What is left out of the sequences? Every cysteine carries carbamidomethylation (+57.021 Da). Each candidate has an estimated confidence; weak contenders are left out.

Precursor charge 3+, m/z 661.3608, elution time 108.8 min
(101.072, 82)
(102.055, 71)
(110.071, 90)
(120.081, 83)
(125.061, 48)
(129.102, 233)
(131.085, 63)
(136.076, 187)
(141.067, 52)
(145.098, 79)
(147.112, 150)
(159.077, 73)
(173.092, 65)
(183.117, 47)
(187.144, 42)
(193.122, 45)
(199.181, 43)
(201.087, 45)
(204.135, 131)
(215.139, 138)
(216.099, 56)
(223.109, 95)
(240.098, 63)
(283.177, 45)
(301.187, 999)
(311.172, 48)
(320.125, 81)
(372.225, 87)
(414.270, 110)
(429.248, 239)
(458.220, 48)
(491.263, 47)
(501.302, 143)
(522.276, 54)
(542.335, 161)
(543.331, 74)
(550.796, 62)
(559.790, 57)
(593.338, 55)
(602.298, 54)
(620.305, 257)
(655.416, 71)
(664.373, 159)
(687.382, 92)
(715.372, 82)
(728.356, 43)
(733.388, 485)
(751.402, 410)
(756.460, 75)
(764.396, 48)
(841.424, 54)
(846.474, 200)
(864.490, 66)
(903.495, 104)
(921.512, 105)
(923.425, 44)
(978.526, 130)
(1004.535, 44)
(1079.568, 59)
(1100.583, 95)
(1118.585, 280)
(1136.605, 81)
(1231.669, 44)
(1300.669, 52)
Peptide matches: {"KFNTEIIGTGGLSYSLPGK": 0.99}
Molecular formula: C90H144N22O28
Calculated mass: 1981.0520 Da
Error: +4.3 ppm
Share of listed intensity explained: 71%
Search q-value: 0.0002
Observed mass: 1981.061 Da
Residues the ladder does not order: K1-T4
Interpreted peaks: y3 301.187, b6 733.388, y7 751.402, b11 1118.585, b5 620.305, y1-H2O 129.102, b7 846.474, Y immonium 136.076, y6 664.373, y1 147.112, y5 501.302, y2 204.135, y10 978.526, y4 414.270, y9 921.512, b8 903.495, b11-H2O 1100.583, F immonium 120.081, b6-H2O 715.372, y12 1136.605, int(GT) 159.077, E immonium 102.055, y8 864.490, b11-H2O++ 550.796, y11 1079.568, b11++ 559.790, int(NT) 216.099, b10-H2O++ 522.276, b5-H2O 602.298, int(GT-H2O) 141.067, b13-H2O 1300.669, b4 491.263, y3-H2O 283.177, b12 1231.669, b9 1004.535

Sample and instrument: The sample was sourced from Saccharomyces cerevisiae. Conditions of this sample: material: mitochondria. Proteins were cut into peptides with trypsin. Data were collected on Orbitrap Exploris 480.